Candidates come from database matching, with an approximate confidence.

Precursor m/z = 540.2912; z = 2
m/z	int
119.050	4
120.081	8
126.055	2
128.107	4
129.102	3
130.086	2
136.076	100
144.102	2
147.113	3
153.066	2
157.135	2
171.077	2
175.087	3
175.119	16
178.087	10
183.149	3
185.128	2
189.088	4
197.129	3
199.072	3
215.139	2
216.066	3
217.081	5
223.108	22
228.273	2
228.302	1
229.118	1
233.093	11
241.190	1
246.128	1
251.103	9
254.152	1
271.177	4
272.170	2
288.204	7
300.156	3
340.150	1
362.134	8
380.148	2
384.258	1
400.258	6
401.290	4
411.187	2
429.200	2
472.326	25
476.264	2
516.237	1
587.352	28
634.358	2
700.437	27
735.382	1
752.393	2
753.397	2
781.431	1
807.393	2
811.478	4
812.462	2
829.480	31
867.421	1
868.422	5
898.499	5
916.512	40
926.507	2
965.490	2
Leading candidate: YSELDALLR
Conf.: 0.99
Next best: none in contention
Elemental formula: C48H78N12O16
Monoisotopic mass: 1078.5659 Da
Precursor mass error: +1.8 ppm
Bonds covered: 8 of 8
Neutral mass: 1078.568 Da
Order taken from the database: none
Annotation:
  136.076 Y immonium
  157.135 internal AL-CO
  175.119 y1
  185.128 internal AL
  189.088 internal SE-CO
  199.072 internal SE-H2O
  217.081 internal SE
  223.108 a2
  229.118 internal LD
  233.093 b2-H2O
  251.103 b2
  271.177 y2-NH3
  288.204 y2
  300.156 internal LDA
  362.134 b3-H2O
  380.148 b3
  384.258 y3-NH3
  401.290 y3
  429.200 internal ELDA
  472.326 y4
  587.352 y5
  700.437 y6
  829.480 y7
  898.499 y8-H2O
  916.512 y8

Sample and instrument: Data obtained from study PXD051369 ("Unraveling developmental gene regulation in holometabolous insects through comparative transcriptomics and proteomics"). This one is from Bombyx mori. Sample conditions: material: whole animal; time: pupa, day 3 post-pupation; stage: pupa. Protease used: trypsin. Fragmentation was carried out by HCD, with Orbitrap Exploris 480 as the instrument.